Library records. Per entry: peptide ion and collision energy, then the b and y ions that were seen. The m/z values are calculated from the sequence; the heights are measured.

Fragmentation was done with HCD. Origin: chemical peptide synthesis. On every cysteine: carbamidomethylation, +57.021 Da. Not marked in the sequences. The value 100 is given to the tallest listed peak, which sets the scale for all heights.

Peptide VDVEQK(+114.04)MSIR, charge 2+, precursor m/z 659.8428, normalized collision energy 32
> 175.119 31 y1,
> 215.103 44 b2,
> 288.203 9 y2,
> 314.171 16 b3,
> 375.235 36 y3,
> 438.740 4 y6(2+),
> 443.214 10 b4,
> 503.261 5 y7(2+),
> 506.276 50 y4,
> 552.795 14 y8(2+),
> 610.309 6 y9(2+),
> 748.413 57 y5,
> 813.410 4 b6,
> 876.472 83 y6,
> 1005.515 100 y7,
> 1104.583 34 y8,
> 1219.610 18 y9

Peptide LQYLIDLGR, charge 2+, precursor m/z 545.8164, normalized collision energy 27
> 232.140 3 y2,
> 242.150 63 b2,
> 345.224 11 y3,
> 405.213 17 b3,
> 425.245 1 y7(2+),
> 460.251 16 y4,
> 489.274 3 y8(2+),
> 518.297 4 b4,
> 573.336 26 y5,
> 686.420 26 y6,
> 849.483 100 y7,
> 977.541 2 y8

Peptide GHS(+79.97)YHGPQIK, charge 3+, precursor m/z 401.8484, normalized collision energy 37
> 147.113 73 y1,
> 195.088 100 b2,
> 243.158 11 y4(2+),
> 260.197 24 y2,
> 331.608 28 b5(2+),
> 340.198 13 y6(2+),
> 360.118 30 b6(2+),
> 362.086 9 b3,
> 388.255 6 y3,
> 408.645 9 b7(2+),
> 472.674 8 b8(2+),
> 485.308 23 y4,
> 525.149 4 b4,
> 542.330 44 y5,
> 662.208 10 b5,
> 679.389 4 y6,
> 719.230 13 b6

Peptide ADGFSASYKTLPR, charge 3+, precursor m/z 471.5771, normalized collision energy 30
> 175.119 3 y1,
> 187.071 32 b2,
> 244.093 6 b3,
> 272.172 15 y2,
> 307.703 3 y5(2+),
> 385.256 8 y3,
> 389.235 3 y6(2+),
> 391.161 1 b4,
> 432.751 16 y7(2+),
> 468.269 18 y8(2+),
> 486.303 27 y4,
> 511.785 86 y9(2+),
> 585.319 20 y10(2+),
> 613.830 100 y11(2+),
> 671.344 53 y12(2+),
> 777.462 16 y6,
> 864.494 23 y7,
> 935.531 10 y8,
> 1022.563 13 y9

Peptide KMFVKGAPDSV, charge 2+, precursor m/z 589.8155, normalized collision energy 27
> 118.086 9 y1,
> 205.118 27 y2,
> 260.143 15 b2,
> 320.145 1 y3,
> 407.211 8 b3,
> 417.198 61 y4,
> 430.247 4 b8(2+),
> 487.760 30 b9(2+),
> 506.280 21 b4,
> 531.276 33 b10(2+),
> 545.257 8 y6,
> 673.352 36 y7,
> 691.396 3 b6,
> 762.433 41 b7,
> 772.420 25 y8,
> 859.486 3 b8,
> 919.488 100 y9,
> 974.513 23 b9,
> 1050.529 89 y10,
> 1061.545 12 b10

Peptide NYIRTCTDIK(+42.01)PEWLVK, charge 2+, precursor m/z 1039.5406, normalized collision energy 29
> 147.113 18 y1,
> 246.181 19 y2,
> 278.114 3 b2,
> 359.265 13 y3,
> 391.198 6 b3,
> 545.345 17 y4,
> 654.324 17 b10(2+),
> 767.372 4 b12(2+),
> 771.440 34 y6,
> 860.412 22 b13(2+),
> 916.954 19 b14(2+),
> 966.488 10 b15(2+),
> 1024.452 28 b8,
> 1054.630 17 y8,
> 1137.536 24 b9,
> 1307.641 100 b10,
> 1533.737 29 b12,
> 1719.816 5 b13,
> 1832.900 6 b14

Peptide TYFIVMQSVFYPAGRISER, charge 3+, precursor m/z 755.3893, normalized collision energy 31
> 175.119 8 y1,
> 265.118 36 b2,
> 412.187 28 b3,
> 443.249 6 y8(2+),
> 524.780 4 y9(2+),
> 525.271 7 b4,
> 598.315 9 y10(2+),
> 624.339 1 b5,
> 647.849 7 y11(2+),
> 691.365 25 y12(2+),
> 755.380 48 b6,
> 820.914 76 y14(2+),
> 870.448 100 y15(2+),
> 885.490 3 y8,
> 926.991 54 y16(2+),
> 1000.525 75 y17(2+),
> 1195.622 1 y10

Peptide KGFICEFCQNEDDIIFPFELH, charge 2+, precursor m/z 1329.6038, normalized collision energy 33
> 156.077 94 y1,
> 186.124 1 b2,
> 269.161 46 y2,
> 333.192 7 b3,
> 398.203 18 y3,
> 446.276 15 b4,
> 545.272 8 y4,
> 642.325 100 y5,
> 642.779 1 b10(2+),
> 735.349 9 b6,
> 764.813 1 b12(2+),
> 789.393 37 y6,
> 822.327 12 b13(2+),
> 878.869 2 b14(2+),
> 882.418 9 b7,
> 902.477 6 y7,
> 1015.561 3 y8,
> 1042.448 4 b8,
> 1130.588 2 y9,
> 1170.507 4 b9,
> 1284.550 2 b10

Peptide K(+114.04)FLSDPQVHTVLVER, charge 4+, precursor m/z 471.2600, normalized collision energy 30
> 175.119 12 y1,
> 304.162 5 y2,
> 390.214 30 b2,
> 393.228 12 y10(3+),
> 403.230 11 y3,
> 427.248 8 y7(2+),
> 476.782 6 y8(2+),
> 498.275 2 y13(3+),
> 503.298 16 b3,
> 516.314 21 y4,
> 540.812 5 y9(2+),
> 589.338 100 y10(2+),
> 590.330 30 b4,
> 615.382 12 y5,
> 634.325 4 b10(2+),
> 646.852 7 y11(2+),
> 690.367 24 y12(2+),
> 705.357 11 b5,
> 716.430 20 y6,
> 746.910 4 y13(2+),
> 853.489 28 y7,
> 952.557 14 y8,
> 1080.616 3 y9

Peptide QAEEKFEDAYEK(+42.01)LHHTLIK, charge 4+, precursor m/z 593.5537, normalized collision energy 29
> 147.113 36 y1,
> 200.103 5 b2,
> 260.197 19 y2,
> 373.281 3 y3,
> 374.727 3 y6(2+),
> 431.269 3 y7(2+),
> 441.919 20 y10(3+),
> 474.329 5 y4,
> 516.322 30 y8(2+),
> 580.843 71 y9(2+),
> 595.977 3 y14(3+),
> 611.388 12 y5,
> 638.676 26 y15(3+),
> 662.375 100 y10(2+),
> 681.690 18 y16(3+),
> 697.893 47 y11(2+),
> 724.704 19 y17(3+),
> 742.367 3 b18(3+),
> 748.383 35 y18(3+),
> 755.407 84 y12(2+),
> 819.928 35 y13(2+),
> 861.531 11 y7,
> 893.462 34 y14(2+),
> 1031.636 3 y8,
> 1340.564 3 b11

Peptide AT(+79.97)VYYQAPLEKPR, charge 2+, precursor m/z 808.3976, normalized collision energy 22
> 272.172 26 y2,
> 400.267 23 y3,
> 515.190 15 b4,
> 551.306 16 y9(2+),
> 632.838 55 y10(2+),
> 682.372 77 y11(2+),
> 739.446 100 y6,
> 810.483 82 y7,
> 877.349 12 b7,
> 938.542 50 y8,
> 1101.605 54 y9,
> 1264.668 20 y10

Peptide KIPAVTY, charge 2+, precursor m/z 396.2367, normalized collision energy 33
> 182.081 100 y1,
> 242.186 9 b2,
> 283.129 44 y2,
> 339.239 2 b3,
> 410.276 17 b4,
> 509.345 15 b5,
> 550.287 1 y5,
> 610.392 3 b6,
> 663.371 3 y6